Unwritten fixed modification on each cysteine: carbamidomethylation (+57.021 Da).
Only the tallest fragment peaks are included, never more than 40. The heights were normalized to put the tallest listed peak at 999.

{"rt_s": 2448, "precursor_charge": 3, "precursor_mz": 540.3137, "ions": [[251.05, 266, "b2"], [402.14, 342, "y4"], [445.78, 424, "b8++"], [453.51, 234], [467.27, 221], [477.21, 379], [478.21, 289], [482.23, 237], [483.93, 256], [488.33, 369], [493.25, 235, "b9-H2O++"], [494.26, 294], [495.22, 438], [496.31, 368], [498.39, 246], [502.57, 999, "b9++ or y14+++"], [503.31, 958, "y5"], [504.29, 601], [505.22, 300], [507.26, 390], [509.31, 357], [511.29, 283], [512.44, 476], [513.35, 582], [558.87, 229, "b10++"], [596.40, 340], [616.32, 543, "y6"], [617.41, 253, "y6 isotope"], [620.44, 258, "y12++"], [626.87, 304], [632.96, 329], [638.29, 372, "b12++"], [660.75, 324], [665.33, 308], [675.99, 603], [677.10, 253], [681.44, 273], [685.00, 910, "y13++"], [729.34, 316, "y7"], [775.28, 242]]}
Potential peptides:
1. LHEGKPEVIITGLGR (prob. 99%)
Modifications: none | Calculated monoisotopic mass: 1617.9202 Da | Mass error: -0.6 ppm | Bond coverage: 7 of 14 | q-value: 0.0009 | Neutral mass: 1617.919 Da | Residues whose order the peaks leave open: L1-H2, G4-V8, L13-R15

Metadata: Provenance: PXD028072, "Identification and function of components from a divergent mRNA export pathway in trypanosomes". Taxon: Trypanosoma cruzi Dm28c. The sample: strain: Dm28c; treatment: pull-down bait TcSub2. The peptides come from proteins digested with trypsin. Tandem mass spectra were obtained on LTQ Orbitrap XL ETD. Fragment masses are of low resolution, good to about 0.5 m/z.